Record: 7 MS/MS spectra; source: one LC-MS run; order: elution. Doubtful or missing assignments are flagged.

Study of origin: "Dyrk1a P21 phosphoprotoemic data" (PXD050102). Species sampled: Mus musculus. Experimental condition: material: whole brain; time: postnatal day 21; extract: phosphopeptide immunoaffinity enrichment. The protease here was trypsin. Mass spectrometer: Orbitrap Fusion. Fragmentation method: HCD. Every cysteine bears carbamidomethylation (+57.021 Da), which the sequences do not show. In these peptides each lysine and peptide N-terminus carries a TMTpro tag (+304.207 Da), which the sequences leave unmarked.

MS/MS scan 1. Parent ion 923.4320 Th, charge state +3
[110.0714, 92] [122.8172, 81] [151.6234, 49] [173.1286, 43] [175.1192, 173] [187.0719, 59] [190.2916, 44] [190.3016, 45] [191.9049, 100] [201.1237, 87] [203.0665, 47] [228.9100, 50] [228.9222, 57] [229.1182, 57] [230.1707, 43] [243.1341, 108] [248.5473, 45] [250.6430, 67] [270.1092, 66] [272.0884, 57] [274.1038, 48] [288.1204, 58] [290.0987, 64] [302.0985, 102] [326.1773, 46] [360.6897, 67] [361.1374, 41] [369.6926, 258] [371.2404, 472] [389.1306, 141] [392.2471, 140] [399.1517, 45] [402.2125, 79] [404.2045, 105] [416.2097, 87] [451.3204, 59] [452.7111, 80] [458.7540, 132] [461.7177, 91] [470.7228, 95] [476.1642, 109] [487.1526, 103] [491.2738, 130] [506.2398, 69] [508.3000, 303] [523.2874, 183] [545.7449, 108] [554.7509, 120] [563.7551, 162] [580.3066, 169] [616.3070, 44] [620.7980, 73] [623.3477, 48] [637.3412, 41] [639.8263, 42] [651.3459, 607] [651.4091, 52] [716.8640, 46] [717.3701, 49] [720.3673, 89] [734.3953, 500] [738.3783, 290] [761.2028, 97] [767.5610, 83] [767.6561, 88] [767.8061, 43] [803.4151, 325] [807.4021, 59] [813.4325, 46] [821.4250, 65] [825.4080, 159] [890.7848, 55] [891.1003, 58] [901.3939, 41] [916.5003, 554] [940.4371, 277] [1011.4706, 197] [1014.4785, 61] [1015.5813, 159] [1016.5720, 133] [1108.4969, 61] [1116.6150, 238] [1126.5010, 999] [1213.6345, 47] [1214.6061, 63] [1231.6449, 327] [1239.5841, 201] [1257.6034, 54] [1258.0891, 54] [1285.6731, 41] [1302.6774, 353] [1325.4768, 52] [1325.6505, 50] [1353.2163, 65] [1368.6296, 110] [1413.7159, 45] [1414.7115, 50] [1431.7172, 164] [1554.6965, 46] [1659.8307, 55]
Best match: SMGASSDADLEADTVLS[Phospho]PEHPVR, 0.99
Molecular formula: C106[13C]7H184N29[15N]2O45PS
Theoretical neutral mass: 2767.2696 Da
Matched intensity: 70%
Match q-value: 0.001
Peaks accounted for: 110.0714 is imm(H), 173.1286 is int TV-CO, 175.1192 is y(1), 187.0719 is int DA, 201.1237 is int TV, 203.0665 is int SD, 229.1182 is int DL, 243.1341 is int LE, 270.1092 is int ADT-H2O, 272.0884 is int SSD-H2O, 274.1038 is int SDA, 288.1204 is int ADT, 290.0987 is int SSD, 302.0985 is int DAD, 361.1374 is int ASSD, 371.2404 is y(3), 389.1306 is int SDAD, 392.2471 is b(1), 402.2125 is y(7)-H3PO4++, 458.7540 is y(8)-H3PO4++, 491.2738 is y(4)-NH3, 508.3000 is y(4), 523.2874 is b(2), 580.3066 is b(3), 623.3477 is a(4), 637.3412 is y(5), 651.3459 is b(4), 717.3701 is y(6)-NH3, 720.3673 is b(5)-H2O, 734.3953 is y(6), 738.3783 is b(5), 803.4151 is y(7)-H3PO4, 807.4021 is b(6)-H2O, 825.4080 is b(6), 901.3939 is y(7), 916.5003 is y(8)-H3PO4, 940.4371 is b(7), 1011.4706 is b(8), 1014.4785 is y(8), 1108.4969 is b(9)-H2O, 1116.6150 is y(10)-H3PO4, 1126.5010 is b(9), 1231.6449 is y(11)-H3PO4, 1239.5841 is b(10), 1302.6774 is y(12)-H3PO4, 1368.6296 is b(11), 1431.7172 is y(13)-H3PO4, 1554.6965 is b(13), 1659.8307 is y(15)-H3PO4

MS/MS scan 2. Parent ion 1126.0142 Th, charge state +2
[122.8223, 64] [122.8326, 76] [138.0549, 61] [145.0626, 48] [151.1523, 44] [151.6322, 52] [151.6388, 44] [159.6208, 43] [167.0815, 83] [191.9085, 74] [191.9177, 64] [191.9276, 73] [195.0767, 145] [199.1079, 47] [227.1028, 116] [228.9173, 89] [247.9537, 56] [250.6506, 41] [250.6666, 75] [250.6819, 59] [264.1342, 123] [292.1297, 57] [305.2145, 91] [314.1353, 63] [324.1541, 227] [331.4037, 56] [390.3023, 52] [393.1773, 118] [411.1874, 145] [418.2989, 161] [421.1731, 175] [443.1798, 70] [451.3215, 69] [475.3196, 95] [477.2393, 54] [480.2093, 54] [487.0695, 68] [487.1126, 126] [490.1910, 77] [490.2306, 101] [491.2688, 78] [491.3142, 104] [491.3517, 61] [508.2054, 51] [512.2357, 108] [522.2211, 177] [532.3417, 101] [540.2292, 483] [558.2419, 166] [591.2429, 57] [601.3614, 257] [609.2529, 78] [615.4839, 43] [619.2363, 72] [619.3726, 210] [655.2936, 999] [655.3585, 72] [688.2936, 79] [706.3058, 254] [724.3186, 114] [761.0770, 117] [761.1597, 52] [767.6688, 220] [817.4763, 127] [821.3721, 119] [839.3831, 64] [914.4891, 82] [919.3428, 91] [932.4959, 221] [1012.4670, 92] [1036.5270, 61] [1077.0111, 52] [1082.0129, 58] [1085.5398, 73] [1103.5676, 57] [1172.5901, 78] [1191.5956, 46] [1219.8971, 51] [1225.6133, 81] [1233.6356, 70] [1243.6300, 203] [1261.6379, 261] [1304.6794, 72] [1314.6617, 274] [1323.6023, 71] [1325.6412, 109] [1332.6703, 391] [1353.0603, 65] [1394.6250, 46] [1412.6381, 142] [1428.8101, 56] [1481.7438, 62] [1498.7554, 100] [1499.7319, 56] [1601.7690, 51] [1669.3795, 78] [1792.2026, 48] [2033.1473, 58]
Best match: LGGSPTN[Deamidated]GNSAAPS[Phospho]PPESEP, 0.90
Molecular formula: C85[13C]7H145N22[15N]2O39P
Theoretical neutral mass: 2250.0014 Da
Matched intensity: 52%
Peaks accounted for: 145.0626 is int GS, 199.1079 is int PT, 227.1028 is y(2)-H2O, 305.2145 is tag ion, 314.1353 is y(3)-H2O, 324.1541 is int PPE, 390.3023 is a(1), 411.1874 is int PPES, 418.2989 is b(1), 443.1798 is y(4)-H2O, 475.3196 is b(2), 532.3417 is b(3), 540.2292 is y(5)-H2O, 558.2419 is y(5), 601.3614 is b(4)-H2O, 619.3726 is b(4), 655.2936 is y(6), 724.3186 is y(7)-H3PO4, 817.4763 is b(6), 821.3721 is y(8)-H3PO4, 914.4891 is b(7)-H2O, 919.3428 is y(8), 932.4959 is b(7), 1077.0111 is prec-H3PO4++, 1103.5676 is b(9), 1172.5901 is b(10)-H2O, 1233.6356 is a(11), 1243.6300 is b(11)-H2O, 1261.6379 is b(11), 1304.6794 is a(12), 1314.6617 is b(12)-H2O, 1332.6703 is b(12), 1498.7554 is b(14)-H3PO4

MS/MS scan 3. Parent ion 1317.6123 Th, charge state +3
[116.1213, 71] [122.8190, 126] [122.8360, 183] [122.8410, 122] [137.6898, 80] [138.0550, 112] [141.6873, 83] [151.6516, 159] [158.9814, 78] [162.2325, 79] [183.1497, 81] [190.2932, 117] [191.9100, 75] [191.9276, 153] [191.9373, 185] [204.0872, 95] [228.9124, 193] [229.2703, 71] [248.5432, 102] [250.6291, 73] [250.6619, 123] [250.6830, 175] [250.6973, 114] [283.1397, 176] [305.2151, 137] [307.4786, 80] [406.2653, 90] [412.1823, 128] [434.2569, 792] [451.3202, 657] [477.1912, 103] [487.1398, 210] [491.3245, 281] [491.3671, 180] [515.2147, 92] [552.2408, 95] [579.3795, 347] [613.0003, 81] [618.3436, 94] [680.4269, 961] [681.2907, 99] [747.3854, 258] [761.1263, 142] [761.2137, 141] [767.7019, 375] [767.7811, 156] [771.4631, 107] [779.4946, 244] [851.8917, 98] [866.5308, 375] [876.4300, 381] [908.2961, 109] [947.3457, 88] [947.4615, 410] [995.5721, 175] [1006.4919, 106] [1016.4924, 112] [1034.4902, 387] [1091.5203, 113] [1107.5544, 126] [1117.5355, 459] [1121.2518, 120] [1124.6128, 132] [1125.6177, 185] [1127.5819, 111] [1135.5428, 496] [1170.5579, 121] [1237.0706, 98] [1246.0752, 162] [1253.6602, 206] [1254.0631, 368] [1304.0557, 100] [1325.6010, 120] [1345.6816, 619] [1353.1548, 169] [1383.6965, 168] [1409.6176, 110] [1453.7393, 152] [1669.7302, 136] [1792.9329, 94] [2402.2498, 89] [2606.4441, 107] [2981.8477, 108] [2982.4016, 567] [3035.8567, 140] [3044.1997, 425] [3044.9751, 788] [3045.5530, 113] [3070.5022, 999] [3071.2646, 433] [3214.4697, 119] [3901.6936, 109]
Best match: EPSEEASTPLPGQES[Phospho]AEEEDAEEEESVTQK with an M+1 precursor, 0.98
Molecular formula: C148[13C]14H256N35[15N]4O72P
Theoretical neutral mass: 3948.7658 Da
Matched intensity: 44%
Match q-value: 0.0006
Peaks accounted for: 283.1397 is int PGQ, 305.2151 is tag ion, 406.2653 is a(1), 412.1823 is int PGQE, 434.2569 is b(1), 451.3202 is y(1), 579.3795 is y(2), 618.3436 is b(3), 680.4269 is y(3), 747.3854 is b(4), 779.4946 is y(4), 866.5308 is y(5), 876.4300 is b(5), 947.4615 is b(6), 995.5721 is y(6), 1016.4924 is b(7)-H2O, 1034.4902 is b(7), 1107.5544 is a(8), 1117.5355 is b(8)-H2O, 1124.6128 is y(7), 1125.6177 is y(7) 13C, 1135.5428 is b(8), 1253.6602 is y(8), 1254.0631 is y(20)-H3PO4++, 1345.6816 is b(10), 1453.7393 is y(10)

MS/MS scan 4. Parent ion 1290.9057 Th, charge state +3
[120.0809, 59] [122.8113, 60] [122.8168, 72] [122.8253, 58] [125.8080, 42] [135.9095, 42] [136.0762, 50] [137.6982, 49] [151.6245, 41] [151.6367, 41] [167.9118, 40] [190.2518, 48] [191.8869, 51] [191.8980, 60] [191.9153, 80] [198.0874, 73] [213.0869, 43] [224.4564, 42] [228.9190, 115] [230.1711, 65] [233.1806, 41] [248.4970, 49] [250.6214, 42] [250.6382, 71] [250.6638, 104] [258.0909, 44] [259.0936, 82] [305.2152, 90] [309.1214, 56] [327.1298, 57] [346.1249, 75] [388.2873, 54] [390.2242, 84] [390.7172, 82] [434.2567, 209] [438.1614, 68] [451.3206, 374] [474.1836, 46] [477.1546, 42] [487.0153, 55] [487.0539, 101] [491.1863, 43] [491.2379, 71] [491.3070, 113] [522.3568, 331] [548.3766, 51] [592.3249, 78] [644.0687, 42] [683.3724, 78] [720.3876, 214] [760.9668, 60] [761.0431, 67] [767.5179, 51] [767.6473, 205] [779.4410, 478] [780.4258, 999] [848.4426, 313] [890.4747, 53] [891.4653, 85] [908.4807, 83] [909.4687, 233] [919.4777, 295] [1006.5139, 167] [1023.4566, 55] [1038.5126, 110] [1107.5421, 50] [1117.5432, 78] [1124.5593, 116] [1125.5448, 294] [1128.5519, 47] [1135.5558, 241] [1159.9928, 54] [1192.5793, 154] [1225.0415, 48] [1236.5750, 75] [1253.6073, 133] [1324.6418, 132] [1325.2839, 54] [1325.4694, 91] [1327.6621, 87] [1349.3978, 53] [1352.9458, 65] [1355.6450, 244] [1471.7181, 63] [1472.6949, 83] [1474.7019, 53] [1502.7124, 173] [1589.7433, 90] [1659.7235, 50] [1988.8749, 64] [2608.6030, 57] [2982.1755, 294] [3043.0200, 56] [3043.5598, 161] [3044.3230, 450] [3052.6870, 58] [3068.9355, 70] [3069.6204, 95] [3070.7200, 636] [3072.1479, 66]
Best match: EGTQQASEGYFSQS[Phospho]QEEEFAQ[Deamidated]SEEPCAK, 0.90
Molecular formula: C148[13C]14H243N36[15N]4O65PS
Theoretical neutral mass: 3869.6748 Da
Matched intensity: 39%
Peaks accounted for: 120.0809 is imm(F), 136.0762 is imm(Y), 305.2152 is tag ion, 346.1249 is int Q[Deamidated]SE, 390.2242 is y(4)++, 434.2567 is b(1), 451.3206 is y(1), 522.3568 is y(2), 592.3249 is b(3), 720.3876 is b(4), 779.4410 is y(4), 848.4426 is b(5), 890.4747 is y(5)-H2O, 891.4653 is y(5)-NH3, 908.4807 is y(5), 919.4777 is b(6), 1006.5139 is b(7), 1107.5421 is y(7)-NH3, 1117.5432 is b(8)-H2O, 1124.5593 is y(7), 1135.5558 is b(8), 1192.5793 is b(9), 1236.5750 is y(8)-NH3, 1253.6073 is y(8), 1324.6418 is y(9), 1355.6450 is b(10), 1471.7181 is y(10), 1502.7124 is b(11), 1589.7433 is b(12)

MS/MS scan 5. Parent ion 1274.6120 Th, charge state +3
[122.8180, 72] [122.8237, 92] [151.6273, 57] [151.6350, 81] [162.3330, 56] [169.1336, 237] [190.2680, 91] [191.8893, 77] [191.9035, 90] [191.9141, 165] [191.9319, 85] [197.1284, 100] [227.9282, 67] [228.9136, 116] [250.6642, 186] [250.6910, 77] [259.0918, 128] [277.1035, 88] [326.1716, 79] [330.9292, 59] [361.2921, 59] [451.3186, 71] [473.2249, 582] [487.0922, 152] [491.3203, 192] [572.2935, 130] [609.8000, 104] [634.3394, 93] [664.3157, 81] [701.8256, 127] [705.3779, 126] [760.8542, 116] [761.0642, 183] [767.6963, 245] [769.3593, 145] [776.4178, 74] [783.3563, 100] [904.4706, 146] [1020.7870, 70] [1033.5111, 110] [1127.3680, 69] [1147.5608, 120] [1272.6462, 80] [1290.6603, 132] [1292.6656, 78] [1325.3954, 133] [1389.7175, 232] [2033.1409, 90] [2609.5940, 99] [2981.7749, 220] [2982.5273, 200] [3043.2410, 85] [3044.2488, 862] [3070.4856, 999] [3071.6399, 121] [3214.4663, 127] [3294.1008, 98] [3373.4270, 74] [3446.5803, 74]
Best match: AEEAAQENAS[Phospho]DYLAIPSENKENSVVPVEE with an M+1 precursor, 0.45 or AEEAAQENAS[Phospho]DYLAIPSENKEN[Deamidated]SVVPVEE, 0.25 or AEEAAQENAS[Phospho]DYLAIPSEN[Deamidated]KENSVVPVEE, 0.15
Peaks accounted for, taking the likeliest candidate: 259.0918 is y(2)-H2O, 277.1035 is y(2), 473.2249 is y(4), 572.2935 is y(5), 634.3394 is b(3), 705.3779 is b(4), 776.4178 is b(5), 904.4706 is b(6), 1033.5111 is b(7), 1147.5608 is b(8)

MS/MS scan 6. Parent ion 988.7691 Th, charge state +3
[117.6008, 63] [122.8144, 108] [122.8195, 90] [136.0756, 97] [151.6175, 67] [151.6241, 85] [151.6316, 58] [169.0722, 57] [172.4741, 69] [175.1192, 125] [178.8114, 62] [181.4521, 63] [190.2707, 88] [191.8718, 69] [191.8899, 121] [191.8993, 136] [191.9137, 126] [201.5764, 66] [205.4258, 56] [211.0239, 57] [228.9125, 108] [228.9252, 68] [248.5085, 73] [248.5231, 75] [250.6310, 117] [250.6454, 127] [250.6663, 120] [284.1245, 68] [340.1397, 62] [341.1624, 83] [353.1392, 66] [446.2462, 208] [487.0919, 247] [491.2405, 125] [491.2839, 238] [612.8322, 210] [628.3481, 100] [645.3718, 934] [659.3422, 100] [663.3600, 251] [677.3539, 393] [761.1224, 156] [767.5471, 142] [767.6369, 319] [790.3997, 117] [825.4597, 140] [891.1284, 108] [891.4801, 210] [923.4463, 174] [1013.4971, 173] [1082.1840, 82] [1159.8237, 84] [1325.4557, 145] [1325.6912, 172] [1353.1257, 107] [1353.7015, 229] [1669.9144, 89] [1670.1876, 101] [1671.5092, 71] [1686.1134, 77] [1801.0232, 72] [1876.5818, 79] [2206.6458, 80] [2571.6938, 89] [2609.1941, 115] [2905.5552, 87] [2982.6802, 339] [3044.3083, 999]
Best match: RSDLDLGYEPEGS[Phospho]AS[Phospho]PT[Phospho]PPYLR, 0.85 or another sequence or form, 0.15
Molecular formula: C114[13C]7H190N29[15N]2O49P3
Theoretical neutral mass: 2963.2717 Da
Matched intensity: 30%
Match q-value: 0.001
Peaks accounted for: 136.0756 is imm(Y), 175.1192 is y(1), 284.1245 is int PEG, 446.2462 is b(5)++, 612.8322 is b(8)++, 628.3481 is y(5)-NH3, 645.3718 is y(5), 677.3539 is b(9)++, 790.3997 is b(11)++, 825.4597 is y(7)-H3PO4, 891.4801 is b(5), 923.4463 is y(7), 1353.7015 is b(9)

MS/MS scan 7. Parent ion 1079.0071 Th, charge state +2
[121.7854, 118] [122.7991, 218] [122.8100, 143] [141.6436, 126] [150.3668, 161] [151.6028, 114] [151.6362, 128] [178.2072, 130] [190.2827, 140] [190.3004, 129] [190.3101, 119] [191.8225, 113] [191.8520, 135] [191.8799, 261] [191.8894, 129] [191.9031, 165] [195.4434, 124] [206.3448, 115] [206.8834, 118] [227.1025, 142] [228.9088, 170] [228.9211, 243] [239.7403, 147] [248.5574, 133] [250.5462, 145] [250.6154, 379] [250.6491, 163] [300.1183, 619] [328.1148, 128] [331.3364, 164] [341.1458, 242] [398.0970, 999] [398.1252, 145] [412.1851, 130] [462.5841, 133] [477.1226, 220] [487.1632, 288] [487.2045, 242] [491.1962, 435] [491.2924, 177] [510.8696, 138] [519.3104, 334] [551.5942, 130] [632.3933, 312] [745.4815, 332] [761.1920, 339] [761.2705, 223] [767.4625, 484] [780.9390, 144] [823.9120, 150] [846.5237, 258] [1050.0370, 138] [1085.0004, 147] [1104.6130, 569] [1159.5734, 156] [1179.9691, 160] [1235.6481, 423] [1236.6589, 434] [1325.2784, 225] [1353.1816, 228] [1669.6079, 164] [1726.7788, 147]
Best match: VDIITEEMPENALPS[Phospho]D, 0.80 or another sequence or form, 0.20
Peaks accounted for: 300.1183 is y(3)-H3PO4, 341.1458 is int PEN, 398.0970 is y(3), 412.1851 is int PENA, 519.3104 is b(2), 632.3933 is b(3), 745.4815 is b(4), 846.5237 is b(5), 1104.6130 is b(7), 1235.6481 is b(8), 1236.6589 is b(8) 13C